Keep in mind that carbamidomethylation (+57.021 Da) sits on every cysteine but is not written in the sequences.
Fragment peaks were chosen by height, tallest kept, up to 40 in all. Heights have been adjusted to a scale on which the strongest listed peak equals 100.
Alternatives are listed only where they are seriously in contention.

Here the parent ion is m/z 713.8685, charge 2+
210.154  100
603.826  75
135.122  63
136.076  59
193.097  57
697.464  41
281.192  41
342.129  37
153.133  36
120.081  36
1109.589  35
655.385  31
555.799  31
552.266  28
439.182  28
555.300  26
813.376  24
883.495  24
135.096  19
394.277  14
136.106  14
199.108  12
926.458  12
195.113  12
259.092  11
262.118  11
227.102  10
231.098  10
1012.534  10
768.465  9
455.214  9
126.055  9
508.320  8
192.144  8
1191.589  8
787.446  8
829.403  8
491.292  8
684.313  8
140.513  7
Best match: GYPPEDIFNLAGK[Label:13C(6)], probability 99%
Mods: a heavy SILAC label on K13
Monoisotopic mass: 1425.7236 Da
Error: -0.8 ppm
Explained intensity: 83%
Cleavages seen: 11 of 12
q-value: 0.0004
Protein's organism: Mus musculus
Precursor neutral mass: 1425.722 Da
Peaks accounted for: 210.154: y2, 603.826: y11++, 135.122: y1-H2O, 136.076: Imm-Y, 193.097: a2, 281.192: y3, 342.129: internal PED, 153.133: y1, 120.081: Imm-F, 1109.589: y10, 655.385: y6, 555.799: y10++ 13C, 552.266: internal PPEDI, 439.182: internal PPED, 555.300: y10++, 883.495: y8, 394.277: y4, 136.106: y1-NH3, 199.108: internal PE-CO, 195.113: internal PP, 262.118: internal FN, 227.102: internal PE, 1012.534: y9, 768.465: y7, 455.214: internal PEDI, 508.320: y5, 192.144: y2-H2O, 491.292: y5-NH3

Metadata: The origin of the sample is Mus musculus. Sample details: treatment: germ-free. The digesting enzyme was trypsin. Tandem mass spectra were obtained by HCD.